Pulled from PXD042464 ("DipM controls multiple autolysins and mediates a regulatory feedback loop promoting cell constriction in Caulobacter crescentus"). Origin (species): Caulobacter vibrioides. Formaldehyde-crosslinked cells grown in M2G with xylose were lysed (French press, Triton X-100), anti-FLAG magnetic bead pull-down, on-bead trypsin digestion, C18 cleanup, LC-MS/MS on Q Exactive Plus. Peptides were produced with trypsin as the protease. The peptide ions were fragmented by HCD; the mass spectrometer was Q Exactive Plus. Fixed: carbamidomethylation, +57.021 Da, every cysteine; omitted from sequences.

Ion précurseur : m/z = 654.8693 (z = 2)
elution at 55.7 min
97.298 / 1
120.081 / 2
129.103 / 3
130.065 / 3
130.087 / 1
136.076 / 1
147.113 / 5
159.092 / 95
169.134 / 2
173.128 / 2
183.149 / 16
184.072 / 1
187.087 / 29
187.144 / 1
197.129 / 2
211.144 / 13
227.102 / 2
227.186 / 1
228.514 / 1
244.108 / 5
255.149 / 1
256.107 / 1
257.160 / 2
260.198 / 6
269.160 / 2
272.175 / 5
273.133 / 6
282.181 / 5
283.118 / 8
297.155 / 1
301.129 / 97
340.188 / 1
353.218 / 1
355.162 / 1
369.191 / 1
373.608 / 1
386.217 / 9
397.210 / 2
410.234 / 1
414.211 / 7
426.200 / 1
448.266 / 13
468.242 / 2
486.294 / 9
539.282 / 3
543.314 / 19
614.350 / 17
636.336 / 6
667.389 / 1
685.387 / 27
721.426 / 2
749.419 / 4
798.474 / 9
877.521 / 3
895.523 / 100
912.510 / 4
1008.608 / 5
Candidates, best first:
1) GGWLPIAAGPELK [0.99]
Precursor mass error: +0.2 ppm | Cleavages seen: 9 of 12 | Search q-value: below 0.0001 | Protein: L,D-transpeptidase LdtD (ldtD, A0A0H3C6Z6) | Protein positions: 187-199 | Species: Caulobacter vibrioides | Neutral mass: 1307.724 Da | Residues whose order the peaks leave open: G1-W3, P10-E11
Labelled peaks:
129.103 y1-H2O
130.087 y1-NH3
147.113 y1
159.092 imm W
183.149 internal LP-CO
211.144 internal LP
227.102 internal PE
244.108 internal GW
260.198 y2
273.133 a3
282.181 internal PIA
283.118 b3-H2O
297.155 internal AAGP
301.129 b3
340.188 internal PEL
353.218 internal PIAA
355.162 internal AGPE
386.217 a4
397.210 internal GPEL
414.211 b4
448.266 y9++
486.294 y4
543.314 y5
614.350 y6
685.387 y7
798.474 y8
877.521 y9-H2O
895.523 y9
1008.608 y10